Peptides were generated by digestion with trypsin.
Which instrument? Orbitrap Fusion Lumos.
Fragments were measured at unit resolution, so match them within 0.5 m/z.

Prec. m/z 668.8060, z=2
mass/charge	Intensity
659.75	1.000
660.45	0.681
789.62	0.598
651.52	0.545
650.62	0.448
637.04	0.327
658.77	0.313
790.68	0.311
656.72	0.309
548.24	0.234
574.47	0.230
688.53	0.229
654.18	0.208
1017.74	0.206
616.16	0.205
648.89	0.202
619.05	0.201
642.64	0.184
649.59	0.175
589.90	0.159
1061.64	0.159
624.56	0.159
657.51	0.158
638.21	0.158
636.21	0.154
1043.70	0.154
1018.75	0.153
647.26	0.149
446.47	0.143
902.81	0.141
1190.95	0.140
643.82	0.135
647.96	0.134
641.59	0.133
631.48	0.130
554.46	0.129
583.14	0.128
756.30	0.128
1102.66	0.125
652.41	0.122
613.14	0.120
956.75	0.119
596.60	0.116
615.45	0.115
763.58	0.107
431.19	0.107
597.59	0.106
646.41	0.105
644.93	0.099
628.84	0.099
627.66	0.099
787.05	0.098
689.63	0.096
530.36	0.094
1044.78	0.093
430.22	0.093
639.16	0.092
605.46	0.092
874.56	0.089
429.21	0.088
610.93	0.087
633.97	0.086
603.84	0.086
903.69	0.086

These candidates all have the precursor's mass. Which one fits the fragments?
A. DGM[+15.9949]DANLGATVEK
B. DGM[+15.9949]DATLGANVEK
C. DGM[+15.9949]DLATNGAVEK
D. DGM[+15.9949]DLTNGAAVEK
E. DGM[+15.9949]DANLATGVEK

D fits best.

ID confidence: 99%
Peak assignments: 446.47 -> y4, 574.47 -> y6, 688.53 -> y7, 789.62 -> y8, 902.81 -> y9, 1017.74 -> y10, 583.14 -> y11 2+, 548.24 -> b5, 649.59 -> b6, 763.58 -> b7, 1061.64 -> b11, 530.36 -> b5-H2O, 631.48 -> b6-H2O, 874.56 -> b9-NH3, 659.75 -> p-H2O 2+, 689.63 -> y7 M+1, 790.68 -> y8 M+1, 903.69 -> y9 M+1, 1018.75 -> y10 M+1